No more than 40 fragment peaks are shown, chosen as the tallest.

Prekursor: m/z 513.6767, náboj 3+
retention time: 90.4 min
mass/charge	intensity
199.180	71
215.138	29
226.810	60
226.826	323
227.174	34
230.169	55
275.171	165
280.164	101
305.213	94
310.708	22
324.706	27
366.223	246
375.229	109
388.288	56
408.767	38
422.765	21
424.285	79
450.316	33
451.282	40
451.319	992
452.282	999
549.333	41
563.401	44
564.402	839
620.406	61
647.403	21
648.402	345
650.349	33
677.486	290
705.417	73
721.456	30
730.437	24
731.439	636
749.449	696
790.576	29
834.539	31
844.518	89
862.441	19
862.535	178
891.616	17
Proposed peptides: {"(+304.21)-FPVTILLK(+304.21)": "confident"}
Mods: a TMTpro tag on the N-terminus and a TMTpro tag on K8
Chemical formula: C63[13C]14H129N11[15N]4O16
Calculated mass: 1538.0093 Da
Precursor mass error: -0.7 ppm
Matched intensity: 79%
Bonds covered: 7 of 7
Residues whose order the peaks leave open: none
What each peak is: 199.180 int. IL-CO, 215.138 int. TI, 227.174 int. IL, 305.213 intact tag, 424.285 a1, 451.319 y1, 452.282 b1, 549.333 b2, 564.402 y2, 620.406 a3, 648.402 b3, 677.486 y3, 721.456 a4, 731.439 b4-H2O, 749.449 b4, 790.576 y4, 834.539 a5, 844.518 b5-H2O, 862.535 b5, 891.616 y5

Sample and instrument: In terms of species, the sample is from Bdellovibrio bacteriovorus HD100. Sample conditions: strain: HD100 and K-12 MG1655; material: cell pellet; genotype: wild type; medium: Ca/HEPES buffer. The proteins had been digested by trypsin. Tandem mass spectra were obtained on Orbitrap Fusion Lumos.